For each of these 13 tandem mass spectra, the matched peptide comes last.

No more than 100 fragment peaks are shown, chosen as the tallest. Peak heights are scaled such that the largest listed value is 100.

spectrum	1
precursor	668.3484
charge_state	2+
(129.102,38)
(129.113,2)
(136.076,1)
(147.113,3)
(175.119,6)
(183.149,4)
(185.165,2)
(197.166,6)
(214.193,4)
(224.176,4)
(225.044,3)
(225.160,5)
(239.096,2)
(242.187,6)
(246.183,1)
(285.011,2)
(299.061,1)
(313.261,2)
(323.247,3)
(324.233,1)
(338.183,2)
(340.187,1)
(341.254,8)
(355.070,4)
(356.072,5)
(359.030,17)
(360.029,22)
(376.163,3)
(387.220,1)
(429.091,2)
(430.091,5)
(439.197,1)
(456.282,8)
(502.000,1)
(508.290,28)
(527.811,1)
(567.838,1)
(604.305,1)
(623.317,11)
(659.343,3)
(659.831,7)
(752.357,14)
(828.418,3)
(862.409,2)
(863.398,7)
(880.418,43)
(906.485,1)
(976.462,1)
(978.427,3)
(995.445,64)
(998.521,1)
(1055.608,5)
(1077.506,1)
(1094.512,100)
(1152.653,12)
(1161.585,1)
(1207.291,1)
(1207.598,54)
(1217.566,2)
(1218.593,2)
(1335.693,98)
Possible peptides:
* KLVDQEN(+0.98)GLYR (almost certain)
PTMs: deamidation on N7 | Calculated monoisotopic mass: 1334.6830 Da | Precursor neutral mass: 1334.682 Da
Fragment ions: 175.119 -> y1+ | 338.183 -> y2+ | 508.290 -> y4+ | 623.317 -> y5+ | 752.357 -> y6+ | 880.418 -> y7+ | 995.445 -> y8+ | 1094.512 -> y9+ | 1207.598 -> y10+ | 604.305 -> y10++ | 242.187 -> b2+ | 341.254 -> b3+ | 456.282 -> b4+ | 828.418 -> b7+ | 998.521 -> b9+ | 1161.585 -> b10+ | 862.409 -> y7-H2O+ | 863.398 -> y7-NH3+ | 978.427 -> y8-NH3+ | 224.176 -> b2-H2O+ | 225.160 -> b2-NH3+ | 323.247 -> b3-H2O+ | 324.233 -> b3-NH3+ | 214.193 -> a2+ | 313.261 -> a3+ | 659.343 -> precursor-H2O++ | 659.831 -> precursor-NH3++ | 1335.693 -> precursor+ | 129.113 -> Imm-R | 136.076 -> Imm-Y

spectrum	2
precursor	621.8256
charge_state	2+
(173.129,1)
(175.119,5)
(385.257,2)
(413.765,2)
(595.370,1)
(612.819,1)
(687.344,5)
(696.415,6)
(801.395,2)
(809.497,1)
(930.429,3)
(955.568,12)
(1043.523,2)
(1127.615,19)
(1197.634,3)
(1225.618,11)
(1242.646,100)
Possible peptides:
* N(+0.98)GDEITARPIR (almost certain)
PTMs: deamidation on N1 | Calculated monoisotopic mass: 1241.6364 Da | Source protein: Inositol-3-phosphate synthase (LOC113499177, A0A7E5W4A1) | Taxon: Trichoplusia ni | Precursor neutral mass: 1241.637 Da
Fragment ions: 175.119 -> y1+ | 385.257 -> y3+ | 413.765 -> y7++ | 955.568 -> y8+ | 1127.615 -> y10+ | 595.370 -> y5-NH3+ | 696.415 -> y6-NH3+ | 809.497 -> y7-NH3+ | 612.819 -> precursor-H2O++ | 1242.646 -> precursor+

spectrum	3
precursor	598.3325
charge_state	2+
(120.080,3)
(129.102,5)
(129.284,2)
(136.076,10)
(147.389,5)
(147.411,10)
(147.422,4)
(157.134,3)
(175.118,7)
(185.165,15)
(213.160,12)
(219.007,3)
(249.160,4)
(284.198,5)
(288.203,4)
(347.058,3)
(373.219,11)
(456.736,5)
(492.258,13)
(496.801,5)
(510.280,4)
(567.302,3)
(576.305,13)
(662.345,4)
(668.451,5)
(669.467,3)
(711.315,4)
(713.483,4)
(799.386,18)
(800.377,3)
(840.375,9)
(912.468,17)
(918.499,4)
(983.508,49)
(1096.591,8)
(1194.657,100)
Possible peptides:
* VLALAW(+31.99)HPTR (highly likely)
PTMs: dioxidation on W6 | Calculated monoisotopic mass: 1194.6509 Da | Source protein: Gem-associated protein 5-like (LOC113507272, A0A7E5WYK4) | Taxon: Trichoplusia ni | Precursor neutral mass: 1194.650 Da
Fragment ions: 175.118 -> y1+ | 373.219 -> y3+ | 510.280 -> y4+ | 799.386 -> y6+ | 912.468 -> y7+ | 456.736 -> y7++ | 983.508 -> y8+ | 492.258 -> y8++ | 1096.591 -> y9+ | 213.160 -> b2+ | 284.198 -> b3+ | 711.315 -> y5-NH3+ | 185.165 -> a2+

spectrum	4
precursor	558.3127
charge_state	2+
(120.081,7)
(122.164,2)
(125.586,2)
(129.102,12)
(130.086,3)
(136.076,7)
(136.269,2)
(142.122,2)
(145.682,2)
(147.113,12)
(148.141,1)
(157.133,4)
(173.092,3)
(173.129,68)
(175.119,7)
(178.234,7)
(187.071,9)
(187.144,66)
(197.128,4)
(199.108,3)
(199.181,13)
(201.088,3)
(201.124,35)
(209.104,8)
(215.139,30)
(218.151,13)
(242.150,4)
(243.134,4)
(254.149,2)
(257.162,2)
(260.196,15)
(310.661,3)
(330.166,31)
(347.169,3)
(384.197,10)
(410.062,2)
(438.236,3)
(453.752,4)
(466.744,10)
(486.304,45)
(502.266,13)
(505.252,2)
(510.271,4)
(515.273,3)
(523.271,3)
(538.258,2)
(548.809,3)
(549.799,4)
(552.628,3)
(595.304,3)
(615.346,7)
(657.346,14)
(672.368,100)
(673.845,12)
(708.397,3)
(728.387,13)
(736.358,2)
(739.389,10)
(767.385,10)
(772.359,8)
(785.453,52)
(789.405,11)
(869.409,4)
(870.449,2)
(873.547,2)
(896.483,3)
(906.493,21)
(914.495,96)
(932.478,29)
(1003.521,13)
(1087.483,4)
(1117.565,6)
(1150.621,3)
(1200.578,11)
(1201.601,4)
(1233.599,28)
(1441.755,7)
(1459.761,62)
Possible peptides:
* SIEIGEPTIR at M+1 (almost certain)
PTMs: none | Calculated monoisotopic mass: 1113.6030 Da | Precursor neutral mass: 1114.611 Da (M+1 peak)
Fragment ions: 175.119 -> y1+ | 486.304 -> y4+ | 615.346 -> y5+ | 672.368 -> y6+ | 785.453 -> y7+ | 914.495 -> y8+ | 201.124 -> b2+ | 330.166 -> b3+ | 896.483 -> y8-H2O+ | 173.129 -> a2+ | 548.809 -> precursor-H2O++ | 187.071 -> int GE | 187.144 -> int TI-CO | 197.128 -> int TI-H2O | 199.108 -> int PT | 215.139 -> int TI | 243.134 -> int IE

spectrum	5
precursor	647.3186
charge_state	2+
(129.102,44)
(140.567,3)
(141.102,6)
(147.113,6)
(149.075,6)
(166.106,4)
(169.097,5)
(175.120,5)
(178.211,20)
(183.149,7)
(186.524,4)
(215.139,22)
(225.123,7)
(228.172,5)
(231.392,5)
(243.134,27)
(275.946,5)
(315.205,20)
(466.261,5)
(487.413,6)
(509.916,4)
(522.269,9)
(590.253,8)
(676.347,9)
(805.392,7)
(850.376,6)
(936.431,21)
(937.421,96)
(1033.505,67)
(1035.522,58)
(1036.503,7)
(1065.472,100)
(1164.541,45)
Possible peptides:
* KVEMELEQMR at M+1 (highly likely)
PTMs: none | Calculated monoisotopic mass: 1291.6264 Da | Precursor neutral mass: 1292.623 Da (M+1 peak)
Fragment ions: 175.120 -> y1+ | 676.347 -> y5+ | 805.392 -> y6+ | 936.431 -> y7+ | 1065.472 -> y8+ | 1164.541 -> y9+ | 228.172 -> b2+

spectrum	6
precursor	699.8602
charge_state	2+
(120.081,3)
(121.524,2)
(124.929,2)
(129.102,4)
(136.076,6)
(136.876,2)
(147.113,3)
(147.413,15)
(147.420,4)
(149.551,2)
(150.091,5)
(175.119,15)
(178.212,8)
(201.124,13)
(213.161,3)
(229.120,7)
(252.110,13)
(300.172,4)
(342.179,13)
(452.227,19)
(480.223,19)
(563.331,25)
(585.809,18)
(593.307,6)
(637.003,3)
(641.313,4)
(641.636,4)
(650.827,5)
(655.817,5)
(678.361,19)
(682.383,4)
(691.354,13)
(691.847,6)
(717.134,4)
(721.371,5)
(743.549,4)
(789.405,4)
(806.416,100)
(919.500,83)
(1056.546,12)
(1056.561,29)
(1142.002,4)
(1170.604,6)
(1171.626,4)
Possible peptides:
* VENHIQDFQLR (almost certain)
PTMs: none | Calculated monoisotopic mass: 1397.7052 Da | Precursor neutral mass: 1397.706 Da
Fragment ions: 175.119 -> y1+ | 563.331 -> y4+ | 678.361 -> y5+ | 806.416 -> y6+ | 919.500 -> y7+ | 1056.561 -> y8+ | 1170.604 -> y9+ | 585.809 -> y9++ | 229.120 -> b2+ | 480.223 -> b4+ | 593.307 -> b5+ | 721.371 -> b6+ | 201.124 -> a2+ | 452.227 -> a4+ | 691.354 -> precursor-NH3++ | 252.110 -> int NH | 120.081 -> Imm-F

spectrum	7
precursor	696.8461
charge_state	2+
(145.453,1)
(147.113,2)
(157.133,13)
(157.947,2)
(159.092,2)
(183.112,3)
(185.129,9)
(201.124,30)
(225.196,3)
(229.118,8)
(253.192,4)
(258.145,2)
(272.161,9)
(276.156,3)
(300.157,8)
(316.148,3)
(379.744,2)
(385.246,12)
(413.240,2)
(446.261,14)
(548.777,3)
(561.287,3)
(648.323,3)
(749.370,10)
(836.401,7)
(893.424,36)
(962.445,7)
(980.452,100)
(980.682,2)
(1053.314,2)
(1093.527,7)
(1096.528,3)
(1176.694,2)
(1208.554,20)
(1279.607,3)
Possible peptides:
* LAN(+0.98)LSGSTSDGLEK (almost certain)
PTMs: deamidation on N3 | Calculated monoisotopic mass: 1391.6780 Da | Source protein: Cystathionine beta-synthase (LOC113504890, A0A7E5WSQ6) | Taxon: Trichoplusia ni | Precursor neutral mass: 1391.678 Da
Fragment ions: 147.113 -> y1+ | 276.156 -> y2+ | 446.261 -> y4+ | 561.287 -> y5+ | 648.323 -> y6+ | 749.370 -> y7+ | 836.401 -> y8+ | 893.424 -> y9+ | 980.452 -> y10+ | 1093.527 -> y11+ | 1208.554 -> y12+ | 1279.607 -> y13+ | 185.129 -> b2+ | 300.157 -> b3+ | 413.240 -> b4+ | 258.145 -> y2-H2O+ | 962.445 -> y10-H2O+ | 157.133 -> a2+ | 272.161 -> a3+ | 385.246 -> a4+ | 183.112 -> int LS-H2O | 201.124 -> int LS | 229.118 -> int N(+0.98)L | 316.148 -> int N(+0.98)LS

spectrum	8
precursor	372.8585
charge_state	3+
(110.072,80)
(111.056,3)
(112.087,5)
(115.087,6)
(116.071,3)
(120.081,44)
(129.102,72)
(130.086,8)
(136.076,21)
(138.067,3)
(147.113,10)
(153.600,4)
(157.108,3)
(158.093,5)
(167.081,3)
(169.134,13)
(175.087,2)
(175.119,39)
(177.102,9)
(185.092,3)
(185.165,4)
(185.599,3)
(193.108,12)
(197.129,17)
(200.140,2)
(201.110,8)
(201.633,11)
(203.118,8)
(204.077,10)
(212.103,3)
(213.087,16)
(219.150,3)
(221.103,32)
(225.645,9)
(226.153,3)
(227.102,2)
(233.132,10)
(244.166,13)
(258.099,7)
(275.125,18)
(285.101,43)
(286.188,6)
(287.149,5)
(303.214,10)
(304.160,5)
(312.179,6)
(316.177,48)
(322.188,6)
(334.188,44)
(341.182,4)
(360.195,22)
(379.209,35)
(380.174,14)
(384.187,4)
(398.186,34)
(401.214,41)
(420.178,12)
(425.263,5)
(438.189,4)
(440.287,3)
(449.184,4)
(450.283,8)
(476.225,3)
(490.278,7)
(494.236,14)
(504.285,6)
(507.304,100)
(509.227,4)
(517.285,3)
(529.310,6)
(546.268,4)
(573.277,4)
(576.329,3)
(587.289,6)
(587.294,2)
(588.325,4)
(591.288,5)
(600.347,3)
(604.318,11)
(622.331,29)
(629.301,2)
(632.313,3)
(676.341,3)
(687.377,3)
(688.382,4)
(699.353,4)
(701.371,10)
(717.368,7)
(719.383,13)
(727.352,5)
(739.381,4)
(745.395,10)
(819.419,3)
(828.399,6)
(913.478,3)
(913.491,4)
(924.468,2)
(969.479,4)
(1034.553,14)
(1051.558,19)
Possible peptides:
* HM(+15.99)LPN(+0.98)GFRK (almost certain)
PTMs: oxidation on M2 and deamidation on N5 | Calculated monoisotopic mass: 1115.5546 Da | Precursor neutral mass: 1115.554 Da
Fragment ions: 147.113 -> y1+ | 303.214 -> y2+ | 450.283 -> y3+ | 225.645 -> y3++ | 507.304 -> y4+ | 622.331 -> y5+ | 719.383 -> y6+ | 360.195 -> y6++ | 285.101 -> b2+ | 398.186 -> b3+ | 129.102 -> y1-H2O+ | 130.086 -> y1-NH3+ | 286.188 -> y2-NH3+ | 490.278 -> y4-NH3+ | 221.103 -> b2-CH4SO+ | 334.188 -> b3-CH4SO+ | 380.174 -> b3-H2O+ | 546.268 -> b5-CH4SO+ | 476.225 -> int N(+0.98)GFR | 573.277 -> int PN(+0.98)GFR | 110.072 -> Imm-H | 112.087 -> Imm-R-NH3 | 120.081 -> Imm-F

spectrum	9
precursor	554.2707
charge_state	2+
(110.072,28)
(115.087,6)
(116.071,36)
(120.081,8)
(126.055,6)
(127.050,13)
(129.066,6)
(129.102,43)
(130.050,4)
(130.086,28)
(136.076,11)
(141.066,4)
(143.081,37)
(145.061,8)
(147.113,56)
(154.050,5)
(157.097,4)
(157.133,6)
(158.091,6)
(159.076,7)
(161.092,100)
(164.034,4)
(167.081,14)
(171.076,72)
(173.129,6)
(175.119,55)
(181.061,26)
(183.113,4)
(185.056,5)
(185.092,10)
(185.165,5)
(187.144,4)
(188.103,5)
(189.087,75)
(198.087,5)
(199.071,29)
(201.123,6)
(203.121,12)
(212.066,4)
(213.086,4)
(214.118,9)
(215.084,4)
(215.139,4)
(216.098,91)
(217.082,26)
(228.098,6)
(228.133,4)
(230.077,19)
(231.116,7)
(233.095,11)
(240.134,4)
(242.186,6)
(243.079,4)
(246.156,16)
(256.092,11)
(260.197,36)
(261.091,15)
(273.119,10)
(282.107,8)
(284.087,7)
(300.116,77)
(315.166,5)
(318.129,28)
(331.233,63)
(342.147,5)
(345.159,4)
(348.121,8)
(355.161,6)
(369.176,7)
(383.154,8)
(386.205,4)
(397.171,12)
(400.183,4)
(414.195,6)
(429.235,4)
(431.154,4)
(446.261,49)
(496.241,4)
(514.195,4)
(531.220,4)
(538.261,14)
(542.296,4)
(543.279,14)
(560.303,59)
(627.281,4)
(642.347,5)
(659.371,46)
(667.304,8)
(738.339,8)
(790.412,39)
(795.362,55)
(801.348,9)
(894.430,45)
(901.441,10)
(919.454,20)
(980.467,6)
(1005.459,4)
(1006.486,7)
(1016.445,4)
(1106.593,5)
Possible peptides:
* TSEMVNN(+0.98)AIK (almost certain)
PTMs: deamidation on N7 | Calculated monoisotopic mass: 1106.5278 Da | Source protein: Late histone H1-like (LOC118278895, A0A9R0DHV2) | Taxon: Spodoptera frugiperda | Precursor neutral mass: 1106.527 Da
Fragment ions: 147.113 -> y1+ | 260.197 -> y2+ | 331.233 -> y3+ | 446.261 -> y4+ | 560.303 -> y5+ | 659.371 -> y6+ | 790.412 -> y7+ | 919.454 -> y8+ | 1006.486 -> y9+ | 189.087 -> b2+ | 318.129 -> b3+ | 129.102 -> y1-H2O+ | 130.086 -> y1-NH3+ | 242.186 -> y2-H2O+ | 429.235 -> y4-NH3+ | 543.279 -> y5-NH3+ | 642.347 -> y6-NH3+ | 901.441 -> y8-H2O+ | 171.076 -> b2-H2O+ | 300.116 -> b3-H2O+ | 431.154 -> b4-H2O+ | 161.092 -> a2+ | 199.071 -> int SE-H2O | 203.121 -> int MV-CO | 214.118 -> int VN | 217.082 -> int SE | 230.077 -> int NN(+0.98) | 231.116 -> int MV | 233.095 -> int EM-CO | 243.079 -> int EM-H2O | 261.091 -> int EM | 345.159 -> int MVN | 348.121 -> int SEM | 400.183 -> int VNN(+0.98)A | 414.195 -> int NN(+0.98)AI

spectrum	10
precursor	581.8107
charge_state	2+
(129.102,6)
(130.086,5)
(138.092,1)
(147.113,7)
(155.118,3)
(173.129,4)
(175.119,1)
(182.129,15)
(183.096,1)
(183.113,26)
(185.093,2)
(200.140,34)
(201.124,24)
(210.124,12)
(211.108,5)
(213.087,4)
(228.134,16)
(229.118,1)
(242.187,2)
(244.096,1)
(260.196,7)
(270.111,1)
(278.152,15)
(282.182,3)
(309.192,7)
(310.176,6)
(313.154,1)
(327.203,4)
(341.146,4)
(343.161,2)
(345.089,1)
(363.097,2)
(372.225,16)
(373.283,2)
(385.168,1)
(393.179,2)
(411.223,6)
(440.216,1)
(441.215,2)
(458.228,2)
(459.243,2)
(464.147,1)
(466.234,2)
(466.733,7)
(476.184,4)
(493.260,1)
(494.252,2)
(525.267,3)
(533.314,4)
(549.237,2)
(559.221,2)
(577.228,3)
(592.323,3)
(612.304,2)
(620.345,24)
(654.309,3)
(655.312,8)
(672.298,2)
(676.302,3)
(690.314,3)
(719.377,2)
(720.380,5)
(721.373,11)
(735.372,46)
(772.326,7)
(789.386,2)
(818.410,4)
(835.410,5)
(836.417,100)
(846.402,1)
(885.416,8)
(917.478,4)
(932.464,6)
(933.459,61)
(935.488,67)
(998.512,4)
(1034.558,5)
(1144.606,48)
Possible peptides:
* QVVTN(+0.98)SC(+57.02)LLK (almost certain)
PTMs: deamidation on N5 and carbamidomethylation on C7 | Calculated monoisotopic mass: 1161.6064 Da | Precursor neutral mass: 1161.607 Da
Fragment ions: 147.113 -> y1+ | 260.196 -> y2+ | 373.283 -> y3+ | 533.314 -> y4+ | 620.345 -> y5+ | 735.372 -> y6+ | 836.417 -> y7+ | 935.488 -> y8+ | 1034.558 -> y9+ | 228.134 -> b2+ | 327.203 -> b3+ | 129.102 -> y1-H2O+ | 130.086 -> y1-NH3+ | 242.187 -> y2-H2O+ | 818.410 -> y7-H2O+ | 917.478 -> y8-H2O+ | 459.243 -> y8-H2O++ | 210.124 -> b2-H2O+ | 211.108 -> b2-NH3+ | 309.192 -> b3-H2O+ | 310.176 -> b3-NH3+ | 411.223 -> b4-NH3+ | 525.267 -> b5-H2O+ | 612.304 -> b6-H2O+ | 772.326 -> b7-H2O+ | 885.416 -> b8-H2O+ | 200.140 -> a2+ | 173.129 -> int VT-CO | 183.113 -> int VT-H2O | 201.124 -> int VT | 345.089 -> int N(+0.98)SC(+57.02)-H2O | 363.097 -> int N(+0.98)SC(+57.02) | 464.147 -> int TN(+0.98)SC(+57.02) | 476.184 -> int N(+0.98)SC(+57.02)L

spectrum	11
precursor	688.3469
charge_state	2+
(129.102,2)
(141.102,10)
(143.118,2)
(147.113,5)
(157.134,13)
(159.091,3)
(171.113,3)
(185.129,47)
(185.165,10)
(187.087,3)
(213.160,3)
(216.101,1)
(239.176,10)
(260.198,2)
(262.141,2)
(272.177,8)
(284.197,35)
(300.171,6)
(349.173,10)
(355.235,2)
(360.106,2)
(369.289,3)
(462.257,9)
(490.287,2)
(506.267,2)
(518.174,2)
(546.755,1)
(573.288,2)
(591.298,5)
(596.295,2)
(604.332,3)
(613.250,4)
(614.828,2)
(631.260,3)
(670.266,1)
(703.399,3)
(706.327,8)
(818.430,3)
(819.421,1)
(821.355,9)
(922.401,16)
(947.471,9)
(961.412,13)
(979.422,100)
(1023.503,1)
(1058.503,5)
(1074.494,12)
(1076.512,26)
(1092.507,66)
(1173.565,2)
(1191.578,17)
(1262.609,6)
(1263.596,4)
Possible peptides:
* LAVLGTDDELSDK (highly likely)
PTMs: none | Calculated monoisotopic mass: 1374.6878 Da | Source protein: Mannosyl-oligosaccharide glucosidase (LOC113492303, A0A7E5VB83) | Taxon: Trichoplusia ni | Precursor neutral mass: 1374.679 Da
Fragment ions: 147.113 -> y1+ | 262.141 -> y2+ | 349.173 -> y3+ | 462.257 -> y4+ | 591.298 -> y5+ | 706.327 -> y6+ | 821.355 -> y7+ | 922.401 -> y8+ | 979.422 -> y9+ | 1092.507 -> y10+ | 546.755 -> y10++ | 1191.578 -> y11+ | 596.295 -> y11++ | 1262.609 -> y12+ | 185.129 -> b2+ | 284.197 -> b3+ | 129.102 -> y1-H2O+ | 573.288 -> y5-H2O+ | 961.412 -> y9-H2O+ | 1074.494 -> y10-H2O+ | 1173.565 -> y11-H2O+ | 157.134 -> a2+ | 143.118 -> int AV-CO | 171.113 -> int AV | 185.165 -> int VL-CO | 213.160 -> int VL | 360.106 -> int DDE

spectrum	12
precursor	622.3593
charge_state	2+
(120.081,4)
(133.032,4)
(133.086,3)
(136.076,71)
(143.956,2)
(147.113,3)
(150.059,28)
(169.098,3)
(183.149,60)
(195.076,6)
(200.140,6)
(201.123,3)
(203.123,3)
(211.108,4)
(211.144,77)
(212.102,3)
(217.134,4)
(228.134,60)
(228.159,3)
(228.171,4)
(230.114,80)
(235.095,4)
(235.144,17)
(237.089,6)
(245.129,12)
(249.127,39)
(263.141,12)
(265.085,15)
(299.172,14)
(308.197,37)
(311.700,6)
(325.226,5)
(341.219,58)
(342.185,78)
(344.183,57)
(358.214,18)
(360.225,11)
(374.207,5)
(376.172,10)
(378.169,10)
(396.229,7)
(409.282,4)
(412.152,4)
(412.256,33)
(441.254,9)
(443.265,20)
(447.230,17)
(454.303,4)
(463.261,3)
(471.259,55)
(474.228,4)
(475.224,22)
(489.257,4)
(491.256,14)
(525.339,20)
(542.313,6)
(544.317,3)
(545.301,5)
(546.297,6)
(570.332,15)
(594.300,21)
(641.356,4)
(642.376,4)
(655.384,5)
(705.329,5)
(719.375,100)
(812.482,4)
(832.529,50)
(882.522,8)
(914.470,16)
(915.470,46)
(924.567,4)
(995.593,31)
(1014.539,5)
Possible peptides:
* INLIAPPLYVM (almost certain)
PTMs: none | Calculated monoisotopic mass: 1242.7046 Da | Precursor neutral mass: 1242.704 Da
Fragment ions: 150.059 -> y1+ | 249.127 -> y2+ | 719.375 -> y6+ | 228.134 -> b2+ | 341.219 -> b3+ | 454.303 -> b4+ | 525.339 -> b5+ | 832.529 -> b8+ | 995.593 -> b9+ | 211.108 -> b2-NH3+ | 200.140 -> a2+ | 308.197 -> int PPL | 374.207 -> int PLY | 412.256 -> int NLIA | 471.259 -> int PPLY | 570.332 -> int PPLYV | 136.076 -> Imm-Y

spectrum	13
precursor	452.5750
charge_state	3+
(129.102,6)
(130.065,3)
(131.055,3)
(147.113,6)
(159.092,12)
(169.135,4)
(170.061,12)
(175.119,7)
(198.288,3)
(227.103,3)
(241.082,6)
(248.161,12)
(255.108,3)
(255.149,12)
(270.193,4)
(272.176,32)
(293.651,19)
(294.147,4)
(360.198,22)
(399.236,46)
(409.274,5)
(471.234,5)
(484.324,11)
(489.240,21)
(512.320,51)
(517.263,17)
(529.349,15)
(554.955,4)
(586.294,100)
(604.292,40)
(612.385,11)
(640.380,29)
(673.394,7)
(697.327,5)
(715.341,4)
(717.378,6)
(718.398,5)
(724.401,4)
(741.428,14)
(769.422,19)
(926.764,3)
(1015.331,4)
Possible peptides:
* RIEIQEPEANR at M+1 (almost certain)
PTMs: none | Calculated monoisotopic mass: 1353.7001 Da | Precursor neutral mass: 1354.703 Da (M+1 peak)
Fragment ions: 175.119 -> y1+ | 360.198 -> y3+ | 489.240 -> y4+ | 586.294 -> y5+ | 293.651 -> y5++ | 715.341 -> y6+ | 270.193 -> b2+ | 399.236 -> b3+ | 512.320 -> b4+ | 640.380 -> b5+ | 769.422 -> b6+ | 471.234 -> y4-H2O+ | 697.327 -> y6-H2O+ | 484.324 -> a4+ | 612.385 -> a5+ | 741.428 -> a6+ | 227.103 -> int EP

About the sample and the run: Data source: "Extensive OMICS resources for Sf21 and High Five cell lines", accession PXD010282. Species listed for the study: Spodoptera frugiperda and Trichoplusia ni. Digest: trypsin. Fragment m/z values are singly charged equivalents where a charge could be assigned, and as recorded otherwise.